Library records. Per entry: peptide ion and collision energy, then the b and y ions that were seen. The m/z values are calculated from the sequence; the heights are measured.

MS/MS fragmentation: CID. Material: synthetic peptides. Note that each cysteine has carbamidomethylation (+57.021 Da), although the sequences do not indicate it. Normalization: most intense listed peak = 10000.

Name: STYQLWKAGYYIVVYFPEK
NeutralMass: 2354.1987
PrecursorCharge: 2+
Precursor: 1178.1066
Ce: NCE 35
peaks:
  352.1503: 22  # b3+
  373.2082: 1759  # y3+
  480.2089: 403  # b4+
  518.2665: 38  # b9++
  520.2766: 1923  # y4+
  579.3157: 27  # y9++
  593.2930: 1110  # b5+
  681.3299: 321  # b11++
  683.3399: 2590  # y5+
  689.3581: 73  # y11++
  724.8766: 87  # y12++
  737.8719: 295  # b12++
  779.3723: 1538  # b6+
  782.4083: 2402  # y6+
  787.4061: 826  # b13++
  788.9241: 180  # y13++
  836.9403: 351  # b14++
  881.4767: 2678  # y7+
  907.4672: 694  # b7+
  918.4720: 78  # b15++
  978.5043: 5015  # b8+
  992.0062: 150  # b16++
  994.5608: 1858  # y8+
  1002.5351: 970  # y16++
  1035.5258: 1090  # b9+
  1040.5326: 110  # b17++
  1084.0668: 1974  # y17++
  1105.0538: 789  # b18++
  1134.5906: 1399  # y18++
  1157.6241: 2441  # y9+
  1198.5891: 680  # b10+
  1320.6875: 1454  # y10+
  1361.6525: 574  # b11+
  1377.7089: 9199  # y11+
  1448.7460: 10000  # y12+
  1474.7366: 1578  # b12+
  1573.8049: 1514  # b13+
  1576.8409: 6855  # y13+
  1672.8734: 2644  # b14+
  1762.9203: 3606  # y14+
  1835.9366: 2014  # b15+
  1876.0044: 902  # y15+
  1983.0051: 3572  # b16+

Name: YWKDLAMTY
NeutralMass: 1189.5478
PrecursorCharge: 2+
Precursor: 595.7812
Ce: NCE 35
peaks:
  182.0812: 1490  # y1+
  283.1288: 6655  # y2+
  297.1396: 8  # b4++
  350.1499: 4949  # b2+
  389.2001: 35  # b6++
  414.1693: 2079  # y3+
  421.2098: 22  # y7++
  454.7204: 392  # b7++
  478.2449: 544  # b3+
  485.2065: 1252  # y4+
  505.2442: 5283  # b8++
  514.2495: 297  # y8++
  598.2905: 3  # y5+
  706.3559: 3108  # b5+
  713.3174: 585  # y6+
  777.3930: 3628  # b6+
  841.4124: 9556  # y7+
  908.4335: 10000  # b7+
  1009.4811: 4634  # b8+
  1027.4917: 580  # y8+

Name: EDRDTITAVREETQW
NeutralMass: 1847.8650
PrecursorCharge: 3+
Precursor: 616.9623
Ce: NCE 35
peaks:
  201.0926: 5  # b3++
  205.0972: 500  # y1+
  245.0768: 8  # b2+
  309.1299: 3  # b5++
  333.1557: 145  # y2+
  365.6719: 29  # b6++
  401.1779: 11  # b3+
  416.1958: 50  # b7++
  434.2034: 347  # y3+
  451.7143: 126  # b8++
  474.2327: 24  # y7++
  501.2485: 162  # b9++
  509.7513: 60  # y8++
  516.2049: 43  # b4+
  560.2751: 142  # y9++
  563.2460: 61  # y4+
  579.2991: 538  # b10++
  643.8204: 190  # b11++
  667.3409: 15  # y11++
  692.2886: 155  # y5+
  708.3417: 2418  # b12++
  730.3366: 140  # b6+
  758.8655: 804  # b13++
  822.8948: 10000  # b14++
  831.3843: 118  # b7+
  848.3897: 110  # y6+
  860.4185: 195  # y14++
  902.4214: 45  # b8+
  947.4581: 58  # y7+
  1001.4898: 23  # b9+
  1018.4952: 29  # y8+
  1119.5430: 16  # y9+

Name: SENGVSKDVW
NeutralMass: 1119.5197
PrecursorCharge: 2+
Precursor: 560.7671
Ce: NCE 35
peaks:
  205.0972: 4011  # y1+
  217.0819: 867  # b2+
  304.1656: 384  # y2+
  331.1248: 211  # b3+
  367.1976: 19  # y6++
  388.1463: 327  # b4+
  395.7083: 36  # y7++
  409.1880: 157  # b8++
  419.1925: 89  # y3+
  452.7298: 1190  # y8++
  458.7222: 557  # b9++
  487.2147: 1058  # b5+
  517.2511: 210  # y9++
  547.2875: 610  # y4+
  574.2467: 106  # b6+
  634.3195: 3513  # y5+
  702.3417: 270  # b7+
  733.3879: 553  # y6+
  790.4094: 991  # y7+
  817.3687: 640  # b8+
  904.4523: 1948  # y8+
  916.4371: 10000  # b9+
  1033.4949: 9  # y9+

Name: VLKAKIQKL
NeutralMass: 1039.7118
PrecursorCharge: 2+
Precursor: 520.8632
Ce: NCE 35
peaks:
  213.1598: 848  # b2+
  251.1734: 22  # y4++
  260.1969: 1075  # y2+
  315.2209: 26  # y5++
  327.2391: 17  # b6++
  341.2547: 1304  # b3+
  388.2554: 602  # y3+
  391.2683: 203  # b7++
  412.2918: 1528  # b4+
  414.7869: 10000  # y7++
  455.3158: 9727  # b8++
  471.3289: 3379  # y8++
  501.3395: 1226  # y4+
  540.3868: 553  # b5+
  629.4344: 1445  # y5+
  653.4709: 994  # b6+
  700.4716: 5112  # y6+
  781.5294: 1676  # b7+
  828.5665: 3789  # y7+
  909.6244: 98  # b8+
  941.6506: 158  # y8+

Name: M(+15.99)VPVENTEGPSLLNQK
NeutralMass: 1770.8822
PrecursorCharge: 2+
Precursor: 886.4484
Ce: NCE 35
peaks:
  247.1111: 9  # b2+
  275.1714: 51  # y2+
  344.1638: 29  # b3+
  389.2143: 394  # y3+
  443.2323: 254  # b4+
  493.2693: 42  # y9++
  502.2984: 330  # y4+
  543.7931: 95  # y10++
  572.2748: 323  # b5+
  615.3824: 156  # y5+
  665.3359: 137  # y12++
  686.3178: 250  # b6+
  702.4145: 61  # y6+
  763.3965: 10000  # y14++
  787.3655: 349  # b7+
  799.4672: 705  # y7+
  856.4887: 2023  # y8+
  916.4081: 540  # b8+
  973.4295: 228  # b9+
  985.5313: 426  # y9+
  1070.4823: 50  # b10+
  1086.5790: 1096  # y10+
  1157.5143: 823  # b11+
  1200.6219: 564  # y11+
  1270.5984: 242  # b12+
  1329.6644: 449  # y12+
  1383.6825: 370  # b13+
  1428.7329: 52  # y13+
  1497.7253: 104  # b14+
  1525.7856: 1107  # y14+
  1625.7839: 144  # b15+

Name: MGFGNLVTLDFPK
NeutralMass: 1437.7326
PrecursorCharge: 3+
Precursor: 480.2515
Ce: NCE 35
peaks:
  147.1128: 804  # y1+
  189.0692: 8740  # b2+
  196.1206: 184  # y3++
  244.1656: 2930  # y2+
  310.1761: 3418  # y5++
  336.1376: 6865  # b3+
  360.7000: 10000  # y6++
  391.2340: 7632  # y3+
  393.1591: 1661  # b4+
  410.2342: 1794  # y7++
  466.7762: 7339  # y8++
  506.2609: 5425  # y4+
  507.2020: 5439  # b5+
  523.7977: 1355  # y9++
  552.3084: 2264  # y10++
  619.3450: 5376  # y5+
  620.2861: 9771  # b6+
  625.8426: 3875  # y11++
  654.3533: 9170  # y12++
  719.3545: 648  # b7+
  720.3926: 9707  # y6+
  819.4611: 910  # y7+
  820.4022: 669  # b8+
  932.5452: 171  # y8+
  933.4863: 238  # b9+
  1046.5880: 991  # y9+
  1048.5132: 247  # b10+
  1103.6095: 117  # y10+